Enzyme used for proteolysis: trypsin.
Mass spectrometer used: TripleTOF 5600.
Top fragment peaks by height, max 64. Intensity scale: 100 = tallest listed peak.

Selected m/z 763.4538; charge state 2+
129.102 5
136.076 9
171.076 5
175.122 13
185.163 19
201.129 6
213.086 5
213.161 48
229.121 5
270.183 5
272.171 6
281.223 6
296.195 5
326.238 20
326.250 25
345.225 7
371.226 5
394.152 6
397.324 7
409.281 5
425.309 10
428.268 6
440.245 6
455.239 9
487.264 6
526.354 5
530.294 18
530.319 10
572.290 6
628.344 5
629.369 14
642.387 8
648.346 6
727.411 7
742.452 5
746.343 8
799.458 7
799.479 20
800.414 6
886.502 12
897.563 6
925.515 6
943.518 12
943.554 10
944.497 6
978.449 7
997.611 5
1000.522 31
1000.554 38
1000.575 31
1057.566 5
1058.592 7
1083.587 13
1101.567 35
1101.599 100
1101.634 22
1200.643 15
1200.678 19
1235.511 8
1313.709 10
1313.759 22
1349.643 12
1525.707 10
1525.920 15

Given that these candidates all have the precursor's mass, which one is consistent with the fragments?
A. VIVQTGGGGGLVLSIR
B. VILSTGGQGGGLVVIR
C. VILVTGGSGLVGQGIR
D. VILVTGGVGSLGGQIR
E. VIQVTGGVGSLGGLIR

(C)

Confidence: 99%
Fragment annotation: 175.122 y1, 345.225 y3, 629.369 y6, 742.452 y7, 799.479 y8, 886.502 y9, 943.518 y10, 1000.554 y11, 1101.599 y12, 1200.678 y13, 1313.759 y14, 213.161 b2, 326.238 b3, 425.309 b4, 526.354 b5, 925.515 y10-H2O, 1083.587 y12-H2O, 185.163 a2, 270.183 int. GLV, 371.226 int. LVTG